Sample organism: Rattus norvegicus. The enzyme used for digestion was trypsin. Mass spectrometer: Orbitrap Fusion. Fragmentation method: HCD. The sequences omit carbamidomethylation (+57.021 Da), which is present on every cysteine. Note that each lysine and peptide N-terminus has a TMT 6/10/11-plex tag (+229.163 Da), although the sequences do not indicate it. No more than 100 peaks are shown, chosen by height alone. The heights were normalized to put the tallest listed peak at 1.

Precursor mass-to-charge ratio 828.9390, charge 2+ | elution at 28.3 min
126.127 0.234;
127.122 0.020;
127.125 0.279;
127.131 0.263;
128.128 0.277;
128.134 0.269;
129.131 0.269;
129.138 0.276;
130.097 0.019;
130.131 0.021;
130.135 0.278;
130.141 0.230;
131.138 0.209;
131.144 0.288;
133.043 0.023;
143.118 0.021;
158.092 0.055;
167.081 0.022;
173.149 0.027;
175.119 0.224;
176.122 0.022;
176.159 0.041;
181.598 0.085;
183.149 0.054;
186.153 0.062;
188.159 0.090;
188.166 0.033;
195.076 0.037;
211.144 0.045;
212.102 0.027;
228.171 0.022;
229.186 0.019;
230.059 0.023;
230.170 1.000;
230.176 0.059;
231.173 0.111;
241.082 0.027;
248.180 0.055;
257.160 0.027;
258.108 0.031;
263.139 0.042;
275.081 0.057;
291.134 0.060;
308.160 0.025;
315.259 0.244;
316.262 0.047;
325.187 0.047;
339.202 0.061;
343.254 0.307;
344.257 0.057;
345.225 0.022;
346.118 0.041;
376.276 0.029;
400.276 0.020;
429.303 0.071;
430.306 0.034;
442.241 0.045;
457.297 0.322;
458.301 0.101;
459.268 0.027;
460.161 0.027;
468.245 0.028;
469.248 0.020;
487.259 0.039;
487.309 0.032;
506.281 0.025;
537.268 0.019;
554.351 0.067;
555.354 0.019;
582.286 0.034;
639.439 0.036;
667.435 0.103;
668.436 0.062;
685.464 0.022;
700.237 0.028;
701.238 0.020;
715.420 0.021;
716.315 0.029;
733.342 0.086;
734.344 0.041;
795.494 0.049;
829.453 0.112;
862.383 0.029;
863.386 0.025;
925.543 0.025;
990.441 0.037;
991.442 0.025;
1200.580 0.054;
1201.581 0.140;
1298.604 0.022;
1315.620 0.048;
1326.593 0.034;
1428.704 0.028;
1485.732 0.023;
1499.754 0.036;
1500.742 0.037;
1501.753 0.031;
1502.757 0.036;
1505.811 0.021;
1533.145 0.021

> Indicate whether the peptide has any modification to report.
No, there is none to report.

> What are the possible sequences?
LNPLQENCNAVR (confidence 99%)

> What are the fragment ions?
126.13 → tag reporter
127.12 → tag reporter
127.13 → tag reporter
127.13 → tag reporter
128.13 → tag reporter
128.13 → tag reporter
129.13 → tag reporter
129.14 → tag reporter
130.13 → tag reporter
130.14 → tag reporter
130.14 → tag reporter
131.14 → tag reporter
131.14 → tag reporter
133.04 → imm C(cam)
158.09 → y1-NH3
175.12 → y1
176.12 → y1 M+1
230.17 → tag ion
231.17 → tag ion M+1
257.16 → y2-NH3
315.26 → a1
316.26 → a1 M+1
325.19 → internal-NPL
339.20 → internal-PLQ
343.25 → b1
344.26 → b1 M+1
345.23 → y3
346.12 → internal-CNA
429.30 → a2
430.31 → a2 M+1
442.24 → y4-NH3
457.30 → b2
458.30 → b2 M+1
459.27 → y4
460.16 → internal-NCNA
468.25 → internal-PLQE
554.35 → b3
555.35 → b3 M+1
582.29 → internal-PLQEN
639.44 → a4
667.44 → b4
668.44 → b4 M+1
716.32 → y6-NH3
733.34 → y6
734.34 → y6 M+1
795.49 → b5
862.38 → y7
863.39 → y7 M+1
990.44 → y8
991.44 → y8 M+1
1200.58 → y10